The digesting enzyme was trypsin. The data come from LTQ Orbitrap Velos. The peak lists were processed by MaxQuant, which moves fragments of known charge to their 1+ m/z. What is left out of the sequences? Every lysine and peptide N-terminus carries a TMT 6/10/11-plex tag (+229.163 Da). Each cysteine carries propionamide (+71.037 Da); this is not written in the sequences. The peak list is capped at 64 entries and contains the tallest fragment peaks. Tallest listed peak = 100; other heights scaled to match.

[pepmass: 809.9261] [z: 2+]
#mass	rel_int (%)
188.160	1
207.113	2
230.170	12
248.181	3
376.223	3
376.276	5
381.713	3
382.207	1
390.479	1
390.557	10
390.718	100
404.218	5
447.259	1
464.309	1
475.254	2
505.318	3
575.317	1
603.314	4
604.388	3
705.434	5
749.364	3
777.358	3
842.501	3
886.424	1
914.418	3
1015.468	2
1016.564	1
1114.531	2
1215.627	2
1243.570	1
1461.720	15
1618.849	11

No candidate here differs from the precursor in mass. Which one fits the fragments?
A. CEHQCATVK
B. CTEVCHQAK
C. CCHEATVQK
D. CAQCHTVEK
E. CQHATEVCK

CAQCHTVEK, option D.

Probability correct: 99%
Labelled peaks:
230.170  whole tag
376.223  a(1)
376.276  y(1)
404.218  b(1)
447.259  a(2)
475.254  b(2)
505.318  y(2)
575.317  a(3)
603.314  b(3)
604.388  y(3)
705.434  y(4)
749.364  a(4)
777.358  b(4)
842.501  y(5)
886.424  a(5)
914.418  b(5)
1015.468  b(6)
1114.531  b(7)
1215.627  y(8)
1243.570  b(8)
1618.849  prec